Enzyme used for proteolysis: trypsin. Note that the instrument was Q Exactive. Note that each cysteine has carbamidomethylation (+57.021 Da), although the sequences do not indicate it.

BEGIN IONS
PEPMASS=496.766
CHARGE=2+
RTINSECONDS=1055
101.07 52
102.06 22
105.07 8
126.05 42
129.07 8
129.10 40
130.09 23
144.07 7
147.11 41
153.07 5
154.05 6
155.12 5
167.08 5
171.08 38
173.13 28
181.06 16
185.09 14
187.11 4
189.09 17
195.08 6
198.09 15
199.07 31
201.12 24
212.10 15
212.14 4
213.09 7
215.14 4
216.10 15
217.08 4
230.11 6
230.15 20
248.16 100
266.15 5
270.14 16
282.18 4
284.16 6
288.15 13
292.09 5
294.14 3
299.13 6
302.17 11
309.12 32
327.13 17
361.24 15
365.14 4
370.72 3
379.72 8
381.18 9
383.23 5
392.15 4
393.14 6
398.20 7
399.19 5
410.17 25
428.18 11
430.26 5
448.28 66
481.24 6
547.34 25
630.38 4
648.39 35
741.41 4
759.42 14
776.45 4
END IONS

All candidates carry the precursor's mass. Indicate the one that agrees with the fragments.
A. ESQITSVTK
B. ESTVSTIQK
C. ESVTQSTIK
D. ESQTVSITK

Option D.

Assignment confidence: 0.99
Fragment assignments: 101.07 [immonium Q], 102.06 [a1], 129.10 [y1-H2O], 130.09 [y1-NH3], 147.11 [y1], 173.13 [int(TV-CO)], 187.11 [int(VS)], 189.09 [a2], 198.09 [int(SQ-H2O)], 199.07 [b2-H2O], 201.12 [int(TV)], 212.10 [int(QT-H2O)], 215.14 [int(IT)], 216.10 [int(SQ)], 217.08 [b2], 230.11 [int(QT)], 230.15 [y2-H2O], 248.16 [y2], 270.14 [int(TVS-H2O)], 284.16 [int(SIT-H2O)], 288.15 [int(TVS)], 302.17 [int(SIT)], 327.13 [b3-H2O], 361.24 [y3], 379.72 [y7-H2O^2], 428.18 [b4-H2O], 430.26 [y4-H2O], 448.28 [y4], 547.34 [y5], 630.38 [y6-H2O], 648.39 [y6], 759.42 [y7-NH3], 776.45 [y7]